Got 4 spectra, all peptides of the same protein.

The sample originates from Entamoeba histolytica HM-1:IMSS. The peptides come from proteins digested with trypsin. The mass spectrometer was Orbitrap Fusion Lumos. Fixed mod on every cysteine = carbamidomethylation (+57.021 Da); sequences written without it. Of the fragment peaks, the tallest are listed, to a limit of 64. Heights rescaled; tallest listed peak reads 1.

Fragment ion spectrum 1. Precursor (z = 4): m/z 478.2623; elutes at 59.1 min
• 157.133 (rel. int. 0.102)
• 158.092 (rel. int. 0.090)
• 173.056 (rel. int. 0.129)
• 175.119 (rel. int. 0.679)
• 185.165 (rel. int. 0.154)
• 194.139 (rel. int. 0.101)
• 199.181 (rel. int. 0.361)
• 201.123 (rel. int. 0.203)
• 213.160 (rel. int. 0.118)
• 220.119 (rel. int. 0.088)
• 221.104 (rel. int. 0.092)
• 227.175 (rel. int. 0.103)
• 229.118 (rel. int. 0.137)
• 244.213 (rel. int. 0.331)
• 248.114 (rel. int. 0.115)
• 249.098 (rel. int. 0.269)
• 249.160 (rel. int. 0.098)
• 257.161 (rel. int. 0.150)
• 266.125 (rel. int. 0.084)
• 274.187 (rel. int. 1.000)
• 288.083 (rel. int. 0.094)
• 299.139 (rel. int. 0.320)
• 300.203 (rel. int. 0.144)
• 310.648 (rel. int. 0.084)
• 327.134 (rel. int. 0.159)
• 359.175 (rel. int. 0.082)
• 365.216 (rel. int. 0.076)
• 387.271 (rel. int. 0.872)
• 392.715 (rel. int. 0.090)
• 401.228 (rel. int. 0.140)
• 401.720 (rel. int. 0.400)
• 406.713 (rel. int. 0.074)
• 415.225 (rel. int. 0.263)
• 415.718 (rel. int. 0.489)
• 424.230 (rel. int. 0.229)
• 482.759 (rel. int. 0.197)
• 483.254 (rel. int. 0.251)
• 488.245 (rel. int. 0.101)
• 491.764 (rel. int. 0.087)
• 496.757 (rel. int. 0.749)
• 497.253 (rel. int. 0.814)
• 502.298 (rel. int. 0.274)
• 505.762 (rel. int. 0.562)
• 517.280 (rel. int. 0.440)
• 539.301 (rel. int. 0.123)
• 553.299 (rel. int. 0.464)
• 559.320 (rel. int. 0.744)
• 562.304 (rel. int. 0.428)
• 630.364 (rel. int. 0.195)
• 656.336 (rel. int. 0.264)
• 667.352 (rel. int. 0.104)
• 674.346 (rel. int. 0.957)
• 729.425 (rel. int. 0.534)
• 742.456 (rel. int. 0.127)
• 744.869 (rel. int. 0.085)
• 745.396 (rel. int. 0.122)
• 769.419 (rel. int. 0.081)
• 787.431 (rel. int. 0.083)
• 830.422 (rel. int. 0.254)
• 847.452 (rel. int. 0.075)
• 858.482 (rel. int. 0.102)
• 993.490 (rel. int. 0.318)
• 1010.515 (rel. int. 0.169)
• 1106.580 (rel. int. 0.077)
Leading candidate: QHTNRPIYLLDGDIVR - 99%
Ion assignments:
• 157.133 (rel. int. 0.102) n/a
• 158.092 (rel. int. 0.090) y1-NH3
• 173.056 (rel. int. 0.129) internal-DG
• 175.119 (rel. int. 0.679) y1
• 185.165 (rel. int. 0.154) internal-IV-CO
• 194.139 (rel. int. 0.101) y3++
• 199.181 (rel. int. 0.361) internal-LL-CO
• 201.123 (rel. int. 0.203) internal-LD-CO
• 213.160 (rel. int. 0.118) internal-IV
• 220.119 (rel. int. 0.088) n/a
• 221.104 (rel. int. 0.092) n/a
• 227.175 (rel. int. 0.103) internal-LL
• 229.118 (rel. int. 0.137) internal-LD
• 244.213 (rel. int. 0.331) n/a
• 248.114 (rel. int. 0.115) b2-H2O
• 249.098 (rel. int. 0.269) b2-NH3
• 249.160 (rel. int. 0.098) n/a
• 257.161 (rel. int. 0.150) y2-NH3
• 266.125 (rel. int. 0.084) b2
• 274.187 (rel. int. 1.000) y2
• 288.083 (rel. int. 0.094) internal-DGD
• 299.139 (rel. int. 0.320) n/a
• 300.203 (rel. int. 0.144) n/a
• 310.648 (rel. int. 0.084) b5-NH3++
• 327.134 (rel. int. 0.159) n/a
• 359.175 (rel. int. 0.082) b6-NH3++
• 365.216 (rel. int. 0.076) n/a
• 387.271 (rel. int. 0.872) y3
• 392.715 (rel. int. 0.090) n/a
• 401.228 (rel. int. 0.140) n/a
• 401.720 (rel. int. 0.400) n/a
• 406.713 (rel. int. 0.074) n/a
• 415.225 (rel. int. 0.263) b7-H2O++
• 415.718 (rel. int. 0.489) b7-NH3++
• 424.230 (rel. int. 0.229) b7++
• 482.759 (rel. int. 0.197) n/a
• 483.254 (rel. int. 0.251) n/a
• 488.245 (rel. int. 0.101) n/a
• 491.764 (rel. int. 0.087) n/a
• 496.757 (rel. int. 0.749) b8-H2O++
• 497.253 (rel. int. 0.814) b8-NH3++
• 502.298 (rel. int. 0.274) y4
• 505.762 (rel. int. 0.562) b8++
• 517.280 (rel. int. 0.440) n/a
• 539.301 (rel. int. 0.123) n/a
• 553.299 (rel. int. 0.464) b9-H2O++
• 559.320 (rel. int. 0.744) y5
• 562.304 (rel. int. 0.428) b9++
• 630.364 (rel. int. 0.195) n/a
• 656.336 (rel. int. 0.264) y6-H2O
• 667.352 (rel. int. 0.104) b11-H2O++
• 674.346 (rel. int. 0.957) y6
• 729.425 (rel. int. 0.534) n/a
• 742.456 (rel. int. 0.127) n/a
• 744.869 (rel. int. 0.085) n/a
• 745.396 (rel. int. 0.122) n/a
• 769.419 (rel. int. 0.081) y7-H2O
• 787.431 (rel. int. 0.083) y7
• 830.422 (rel. int. 0.254) b7-NH3
• 847.452 (rel. int. 0.075) b7
• 858.482 (rel. int. 0.102) n/a
• 993.490 (rel. int. 0.318) b8-NH3
• 1010.515 (rel. int. 0.169) b8
• 1106.580 (rel. int. 0.077) b9-NH3

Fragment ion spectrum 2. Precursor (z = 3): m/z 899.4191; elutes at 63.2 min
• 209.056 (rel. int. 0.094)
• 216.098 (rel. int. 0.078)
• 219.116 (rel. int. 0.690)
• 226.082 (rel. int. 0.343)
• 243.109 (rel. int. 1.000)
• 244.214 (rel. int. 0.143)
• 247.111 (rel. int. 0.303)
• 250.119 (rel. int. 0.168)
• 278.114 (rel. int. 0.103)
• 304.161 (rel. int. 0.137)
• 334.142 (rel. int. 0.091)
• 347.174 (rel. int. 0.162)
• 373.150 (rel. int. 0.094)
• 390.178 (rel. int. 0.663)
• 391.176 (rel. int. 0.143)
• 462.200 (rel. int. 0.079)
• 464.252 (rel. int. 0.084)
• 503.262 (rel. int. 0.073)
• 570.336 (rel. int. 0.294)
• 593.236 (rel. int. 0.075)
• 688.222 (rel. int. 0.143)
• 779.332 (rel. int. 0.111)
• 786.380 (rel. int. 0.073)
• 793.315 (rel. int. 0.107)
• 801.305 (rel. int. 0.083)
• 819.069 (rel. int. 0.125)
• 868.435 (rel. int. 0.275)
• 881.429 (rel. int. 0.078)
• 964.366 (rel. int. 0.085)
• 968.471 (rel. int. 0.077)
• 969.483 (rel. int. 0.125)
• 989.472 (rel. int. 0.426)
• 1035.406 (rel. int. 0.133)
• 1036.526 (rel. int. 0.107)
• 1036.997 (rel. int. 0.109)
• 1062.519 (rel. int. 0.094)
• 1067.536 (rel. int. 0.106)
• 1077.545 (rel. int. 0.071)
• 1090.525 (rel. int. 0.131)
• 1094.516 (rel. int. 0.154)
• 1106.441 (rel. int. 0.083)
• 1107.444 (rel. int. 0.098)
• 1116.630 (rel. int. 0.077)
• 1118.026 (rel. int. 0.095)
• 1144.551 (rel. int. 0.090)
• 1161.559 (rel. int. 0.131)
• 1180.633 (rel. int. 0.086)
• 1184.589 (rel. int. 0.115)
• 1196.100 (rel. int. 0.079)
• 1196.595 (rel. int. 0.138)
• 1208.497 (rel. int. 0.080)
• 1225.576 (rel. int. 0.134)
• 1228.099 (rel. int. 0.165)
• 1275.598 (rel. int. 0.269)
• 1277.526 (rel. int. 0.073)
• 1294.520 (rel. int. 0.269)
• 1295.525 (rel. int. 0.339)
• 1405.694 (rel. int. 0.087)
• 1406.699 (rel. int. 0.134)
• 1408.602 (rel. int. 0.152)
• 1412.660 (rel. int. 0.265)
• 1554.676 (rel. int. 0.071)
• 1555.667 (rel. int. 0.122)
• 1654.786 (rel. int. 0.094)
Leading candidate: M[Oxidation]VSQYGNFVEIHNATPISVCEER - 99%
Ion assignments:
• 209.056 (rel. int. 0.094) n/a
• 216.098 (rel. int. 0.078) n/a
• 219.116 (rel. int. 0.690) a2
• 226.082 (rel. int. 0.343) n/a
• 243.109 (rel. int. 1.000) n/a
• 244.214 (rel. int. 0.143) n/a
• 247.111 (rel. int. 0.303) b2
• 250.119 (rel. int. 0.168) n/a
• 278.114 (rel. int. 0.103) n/a
• 304.161 (rel. int. 0.137) y2
• 334.142 (rel. int. 0.091) b3
• 347.174 (rel. int. 0.162) n/a
• 373.150 (rel. int. 0.094) n/a
• 390.178 (rel. int. 0.663) y6++
• 391.176 (rel. int. 0.143) n/a
• 462.200 (rel. int. 0.079) b4
• 464.252 (rel. int. 0.084) n/a
• 503.262 (rel. int. 0.073) n/a
• 570.336 (rel. int. 0.294) n/a
• 593.236 (rel. int. 0.075) y4
• 688.222 (rel. int. 0.143) n/a
• 779.332 (rel. int. 0.111) y6
• 786.380 (rel. int. 0.073) n/a
• 793.315 (rel. int. 0.107) n/a
• 801.305 (rel. int. 0.083) n/a
• 819.069 (rel. int. 0.125) n/a
• 868.435 (rel. int. 0.275) y15-H2O++
• 881.429 (rel. int. 0.078) n/a
• 964.366 (rel. int. 0.085) n/a
• 968.471 (rel. int. 0.077) n/a
• 969.483 (rel. int. 0.125) n/a
• 989.472 (rel. int. 0.426) y8
• 1035.406 (rel. int. 0.133) n/a
• 1036.526 (rel. int. 0.107) n/a
• 1036.997 (rel. int. 0.109) n/a
• 1062.519 (rel. int. 0.094) n/a
• 1067.536 (rel. int. 0.106) n/a
• 1077.545 (rel. int. 0.071) n/a
• 1090.525 (rel. int. 0.131) y9
• 1094.516 (rel. int. 0.154) n/a
• 1106.441 (rel. int. 0.083) n/a
• 1107.444 (rel. int. 0.098) n/a
• 1116.630 (rel. int. 0.077) n/a
• 1118.026 (rel. int. 0.095) y19++
• 1144.551 (rel. int. 0.090) n/a
• 1161.559 (rel. int. 0.131) y10
• 1180.633 (rel. int. 0.086) n/a
• 1184.589 (rel. int. 0.115) n/a
• 1196.100 (rel. int. 0.079) n/a
• 1196.595 (rel. int. 0.138) n/a
• 1208.497 (rel. int. 0.080) n/a
• 1225.576 (rel. int. 0.134) y21++
• 1228.099 (rel. int. 0.165) n/a
• 1275.598 (rel. int. 0.269) y11
• 1277.526 (rel. int. 0.073) n/a
• 1294.520 (rel. int. 0.269) n/a
• 1295.525 (rel. int. 0.339) n/a
• 1405.694 (rel. int. 0.087) n/a
• 1406.699 (rel. int. 0.134) n/a
• 1408.602 (rel. int. 0.152) n/a
• 1412.660 (rel. int. 0.265) y12
• 1554.676 (rel. int. 0.071) n/a
• 1555.667 (rel. int. 0.122) n/a
• 1654.786 (rel. int. 0.094) y14
Likely co-fragmented peptide: NQPAVGCEDFTAQVIVM[Oxidation]NHPGQIR [z=3] - 243.109 b2; 570.336 y5; 968.471 y8; 1067.536 y9; 1180.633 y10

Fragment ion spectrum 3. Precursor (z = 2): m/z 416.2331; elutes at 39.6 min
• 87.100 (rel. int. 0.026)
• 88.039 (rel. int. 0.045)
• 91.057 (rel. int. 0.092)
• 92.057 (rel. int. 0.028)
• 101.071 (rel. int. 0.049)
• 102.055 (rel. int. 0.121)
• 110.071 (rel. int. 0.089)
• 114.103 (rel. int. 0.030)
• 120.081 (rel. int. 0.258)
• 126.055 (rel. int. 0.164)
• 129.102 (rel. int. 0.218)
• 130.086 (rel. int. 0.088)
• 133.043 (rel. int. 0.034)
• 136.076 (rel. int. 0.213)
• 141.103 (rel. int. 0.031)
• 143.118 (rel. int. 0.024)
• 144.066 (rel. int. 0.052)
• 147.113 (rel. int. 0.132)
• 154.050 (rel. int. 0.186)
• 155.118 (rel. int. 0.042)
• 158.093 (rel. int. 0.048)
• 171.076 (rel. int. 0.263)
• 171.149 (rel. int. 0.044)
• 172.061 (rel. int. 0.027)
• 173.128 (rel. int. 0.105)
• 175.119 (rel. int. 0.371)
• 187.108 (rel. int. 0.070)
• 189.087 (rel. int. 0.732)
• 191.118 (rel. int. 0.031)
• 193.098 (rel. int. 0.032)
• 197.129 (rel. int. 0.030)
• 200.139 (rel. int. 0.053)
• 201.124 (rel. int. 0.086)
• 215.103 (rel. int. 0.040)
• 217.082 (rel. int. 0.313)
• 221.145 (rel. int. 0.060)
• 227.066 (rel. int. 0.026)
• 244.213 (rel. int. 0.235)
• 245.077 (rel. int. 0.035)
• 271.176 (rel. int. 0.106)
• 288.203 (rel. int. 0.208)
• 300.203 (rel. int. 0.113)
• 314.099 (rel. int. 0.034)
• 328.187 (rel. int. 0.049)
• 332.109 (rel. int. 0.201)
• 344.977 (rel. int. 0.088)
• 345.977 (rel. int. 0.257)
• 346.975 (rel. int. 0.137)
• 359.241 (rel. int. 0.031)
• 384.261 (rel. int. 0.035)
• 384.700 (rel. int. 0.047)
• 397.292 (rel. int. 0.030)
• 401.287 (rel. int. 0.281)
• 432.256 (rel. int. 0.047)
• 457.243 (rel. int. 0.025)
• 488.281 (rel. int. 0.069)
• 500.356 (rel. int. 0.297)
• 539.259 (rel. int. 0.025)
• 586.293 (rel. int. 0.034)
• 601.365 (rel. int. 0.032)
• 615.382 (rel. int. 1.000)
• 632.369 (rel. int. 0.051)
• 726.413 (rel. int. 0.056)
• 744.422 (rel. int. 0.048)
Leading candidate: SEDVILR - 99%
Ion assignments:
• 87.100 (rel. int. 0.026) n/a
• 88.039 (rel. int. 0.045) imm(D)
• 91.057 (rel. int. 0.092) n/a
• 92.057 (rel. int. 0.028) n/a
• 101.071 (rel. int. 0.049) n/a
• 102.055 (rel. int. 0.121) imm(E)
• 110.071 (rel. int. 0.089) n/a
• 114.103 (rel. int. 0.030) n/a
• 120.081 (rel. int. 0.258) n/a
• 126.055 (rel. int. 0.164) n/a
• 129.102 (rel. int. 0.218) n/a
• 130.086 (rel. int. 0.088) n/a
• 133.043 (rel. int. 0.034) n/a
• 136.076 (rel. int. 0.213) n/a
• 141.103 (rel. int. 0.031) n/a
• 143.118 (rel. int. 0.024) n/a
• 144.066 (rel. int. 0.052) n/a
• 147.113 (rel. int. 0.132) n/a
• 154.050 (rel. int. 0.186) n/a
• 155.118 (rel. int. 0.042) n/a
• 158.093 (rel. int. 0.048) y1-NH3
• 171.076 (rel. int. 0.263) n/a
• 171.149 (rel. int. 0.044) n/a
• 172.061 (rel. int. 0.027) n/a
• 173.128 (rel. int. 0.105) n/a
• 175.119 (rel. int. 0.371) y1
• 187.108 (rel. int. 0.070) internal-DV-CO
• 189.087 (rel. int. 0.732) a2
• 191.118 (rel. int. 0.031) n/a
• 193.098 (rel. int. 0.032) n/a
• 197.129 (rel. int. 0.030) n/a
• 200.139 (rel. int. 0.053) n/a
• 201.124 (rel. int. 0.086) n/a
• 215.103 (rel. int. 0.040) internal-DV
• 217.082 (rel. int. 0.313) b2
• 221.145 (rel. int. 0.060) n/a
• 227.066 (rel. int. 0.026) internal-ED-H2O
• 244.213 (rel. int. 0.235) n/a
• 245.077 (rel. int. 0.035) internal-ED
• 271.176 (rel. int. 0.106) y2-NH3
• 288.203 (rel. int. 0.208) y2
• 300.203 (rel. int. 0.113) n/a
• 314.099 (rel. int. 0.034) b3-H2O
• 328.187 (rel. int. 0.049) internal-DVI
• 332.109 (rel. int. 0.201) b3
• 344.977 (rel. int. 0.088) n/a
• 345.977 (rel. int. 0.257) n/a
• 346.975 (rel. int. 0.137) n/a
• 359.241 (rel. int. 0.031) n/a
• 384.261 (rel. int. 0.035) y3-NH3
• 384.700 (rel. int. 0.047) n/a
• 397.292 (rel. int. 0.030) n/a
• 401.287 (rel. int. 0.281) y3
• 432.256 (rel. int. 0.047) n/a
• 457.243 (rel. int. 0.025) n/a
• 488.281 (rel. int. 0.069) n/a
• 500.356 (rel. int. 0.297) y4
• 539.259 (rel. int. 0.025) n/a
• 586.293 (rel. int. 0.034) n/a
• 601.365 (rel. int. 0.032) n/a
• 615.382 (rel. int. 1.000) y5
• 632.369 (rel. int. 0.051) n/a
• 726.413 (rel. int. 0.056) y6-H2O
• 744.422 (rel. int. 0.048) y6

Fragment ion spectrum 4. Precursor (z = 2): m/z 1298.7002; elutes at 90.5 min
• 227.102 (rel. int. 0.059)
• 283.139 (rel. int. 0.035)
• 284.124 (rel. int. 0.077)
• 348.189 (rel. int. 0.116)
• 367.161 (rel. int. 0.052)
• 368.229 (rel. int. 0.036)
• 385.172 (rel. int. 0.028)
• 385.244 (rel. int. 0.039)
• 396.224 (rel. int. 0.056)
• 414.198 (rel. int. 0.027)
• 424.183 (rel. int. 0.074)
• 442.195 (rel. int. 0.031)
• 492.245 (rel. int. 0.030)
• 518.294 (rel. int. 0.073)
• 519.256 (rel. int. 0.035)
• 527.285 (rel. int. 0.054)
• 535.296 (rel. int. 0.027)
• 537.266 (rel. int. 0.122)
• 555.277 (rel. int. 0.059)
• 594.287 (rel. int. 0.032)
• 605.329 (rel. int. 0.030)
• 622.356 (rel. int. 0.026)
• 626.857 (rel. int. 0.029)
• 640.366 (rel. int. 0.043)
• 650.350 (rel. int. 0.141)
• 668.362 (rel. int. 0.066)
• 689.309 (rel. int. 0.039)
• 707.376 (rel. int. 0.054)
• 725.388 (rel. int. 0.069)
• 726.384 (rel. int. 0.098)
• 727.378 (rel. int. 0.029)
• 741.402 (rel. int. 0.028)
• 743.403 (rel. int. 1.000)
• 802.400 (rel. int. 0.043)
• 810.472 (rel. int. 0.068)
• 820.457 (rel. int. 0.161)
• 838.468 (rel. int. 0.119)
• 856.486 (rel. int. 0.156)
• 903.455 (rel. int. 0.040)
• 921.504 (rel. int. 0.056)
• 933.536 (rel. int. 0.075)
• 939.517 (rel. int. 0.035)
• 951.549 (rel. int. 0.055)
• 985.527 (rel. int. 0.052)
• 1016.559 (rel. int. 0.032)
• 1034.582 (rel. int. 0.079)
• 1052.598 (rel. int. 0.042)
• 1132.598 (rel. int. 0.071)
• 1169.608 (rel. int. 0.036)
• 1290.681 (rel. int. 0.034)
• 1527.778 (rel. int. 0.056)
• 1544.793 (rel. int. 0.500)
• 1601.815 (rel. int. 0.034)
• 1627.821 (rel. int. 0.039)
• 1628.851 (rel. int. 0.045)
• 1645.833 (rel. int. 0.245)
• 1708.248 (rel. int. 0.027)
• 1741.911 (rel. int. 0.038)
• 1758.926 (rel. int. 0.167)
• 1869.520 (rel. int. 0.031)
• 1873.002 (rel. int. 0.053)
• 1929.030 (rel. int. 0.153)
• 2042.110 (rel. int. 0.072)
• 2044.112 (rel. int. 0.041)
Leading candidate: GPEGTLLGLLTPSEVFELPQGISNK - 98%
Ion assignments:
• 227.102 (rel. int. 0.059) internal-PE
• 283.139 (rel. int. 0.035) internal-PQG
• 284.124 (rel. int. 0.077) b3
• 348.189 (rel. int. 0.116) y3
• 367.161 (rel. int. 0.052) n/a
• 368.229 (rel. int. 0.036) n/a
• 385.172 (rel. int. 0.028) internal-PEGT
• 385.244 (rel. int. 0.039) internal-GTLL
• 396.224 (rel. int. 0.056) internal-LPQG
• 414.198 (rel. int. 0.027) a5
• 424.183 (rel. int. 0.074) b5-H2O
• 442.195 (rel. int. 0.031) b5
• 492.245 (rel. int. 0.030) n/a
• 518.294 (rel. int. 0.073) y5
• 519.256 (rel. int. 0.035) n/a
• 527.285 (rel. int. 0.054) a6
• 535.296 (rel. int. 0.027) n/a
• 537.266 (rel. int. 0.122) b6-H2O
• 555.277 (rel. int. 0.059) b6
• 594.287 (rel. int. 0.032) n/a
• 605.329 (rel. int. 0.030) n/a
• 622.356 (rel. int. 0.026) n/a
• 626.857 (rel. int. 0.029) n/a
• 640.366 (rel. int. 0.043) a7
• 650.350 (rel. int. 0.141) b7-H2O
• 668.362 (rel. int. 0.066) b7
• 689.309 (rel. int. 0.039) internal-PSEVFE
• 707.376 (rel. int. 0.054) b8-H2O
• 725.388 (rel. int. 0.069) b8
• 726.384 (rel. int. 0.098) y7-NH3
• 727.378 (rel. int. 0.029) n/a
• 741.402 (rel. int. 0.028) n/a
• 743.403 (rel. int. 1.000) y7
• 802.400 (rel. int. 0.043) n/a
• 810.472 (rel. int. 0.068) a9
• 820.457 (rel. int. 0.161) b9-H2O
• 838.468 (rel. int. 0.119) b9
• 856.486 (rel. int. 0.156) y8
• 903.455 (rel. int. 0.040) n/a
• 921.504 (rel. int. 0.056) n/a
• 933.536 (rel. int. 0.075) b10-H2O
• 939.517 (rel. int. 0.035) n/a
• 951.549 (rel. int. 0.055) b10
• 985.527 (rel. int. 0.052) y9
• 1016.559 (rel. int. 0.032) n/a
• 1034.582 (rel. int. 0.079) b11-H2O
• 1052.598 (rel. int. 0.042) b11
• 1132.598 (rel. int. 0.071) y10
• 1169.608 (rel. int. 0.036) n/a
• 1290.681 (rel. int. 0.034) n/a
• 1527.778 (rel. int. 0.056) y14-NH3
• 1544.793 (rel. int. 0.500) y14
• 1601.815 (rel. int. 0.034) n/a
• 1627.821 (rel. int. 0.039) y15-H2O
• 1628.851 (rel. int. 0.045) n/a
• 1645.833 (rel. int. 0.245) y15
• 1708.248 (rel. int. 0.027) n/a
• 1741.911 (rel. int. 0.038) y16-NH3
• 1758.926 (rel. int. 0.167) y16
• 1869.520 (rel. int. 0.031) n/a
• 1873.002 (rel. int. 0.053) n/a
• 1929.030 (rel. int. 0.153) y18
• 2042.110 (rel. int. 0.072) y19
• 2044.112 (rel. int. 0.041) n/a

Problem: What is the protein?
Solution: adenylyl-sulfate kinase (EHI_179080, C4LUW9).

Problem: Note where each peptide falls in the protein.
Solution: GPEGTLLGLLTPSEVFELPQGISNK (88-112), SEDVILR (213-219), QHTNRPIYLLDGDIVR (328-343), MVSQYGNFVEIHNATPISVCEER (396-418).

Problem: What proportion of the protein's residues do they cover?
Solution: 71 of its 477 residues (15%).